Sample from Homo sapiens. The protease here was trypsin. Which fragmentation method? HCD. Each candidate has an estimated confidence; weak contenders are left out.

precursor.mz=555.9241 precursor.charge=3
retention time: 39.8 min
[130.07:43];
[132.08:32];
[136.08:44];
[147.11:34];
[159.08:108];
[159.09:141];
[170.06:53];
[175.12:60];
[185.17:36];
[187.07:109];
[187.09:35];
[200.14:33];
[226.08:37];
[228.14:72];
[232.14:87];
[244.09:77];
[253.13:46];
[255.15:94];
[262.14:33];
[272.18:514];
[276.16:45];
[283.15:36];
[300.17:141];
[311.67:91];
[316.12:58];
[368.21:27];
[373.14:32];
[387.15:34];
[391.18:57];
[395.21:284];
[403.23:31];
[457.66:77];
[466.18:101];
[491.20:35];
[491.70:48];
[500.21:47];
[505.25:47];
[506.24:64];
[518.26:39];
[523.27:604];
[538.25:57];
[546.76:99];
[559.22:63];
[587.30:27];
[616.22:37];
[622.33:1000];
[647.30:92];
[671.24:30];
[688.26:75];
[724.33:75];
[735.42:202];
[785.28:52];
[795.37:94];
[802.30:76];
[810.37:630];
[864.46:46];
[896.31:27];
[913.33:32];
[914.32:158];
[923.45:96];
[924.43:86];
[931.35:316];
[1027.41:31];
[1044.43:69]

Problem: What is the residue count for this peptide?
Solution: The peptide is 13 residues long.

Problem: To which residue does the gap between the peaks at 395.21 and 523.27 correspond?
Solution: Measured gap 128.06 versus residue mass 128.06: a match to glutamine (Q).

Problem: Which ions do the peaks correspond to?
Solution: 175.12: y1 +R | 232.14: y2 +G | 395.21: y3 +Y | 523.27: y4 +Q | 262.14: y4(2+) | 622.33: y5 +V | 311.67: y5(2+) | 735.42: y6 +I | 368.21: y6(2+) | 864.46: y7 +E | 559.22: b4 | 688.26: b5 +E | 802.30: b6 +N | 931.35: b7 +E | 1044.43: b8 +I | 505.25: y4-H2O | 506.24: y4-NH3 | 671.24: b5-NH3 | 785.28: b6-NH3 | 914.32: b7-NH3 | 1027.41: b8-NH3 | 228.14: internal VQ | 244.09: internal DQ | 373.14: internal EDQ | 136.08: immonium Y | 159.09: immonium W

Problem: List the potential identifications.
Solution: WEDQENEIVQYGR
Probability correct: 0.99
Other possibilities: -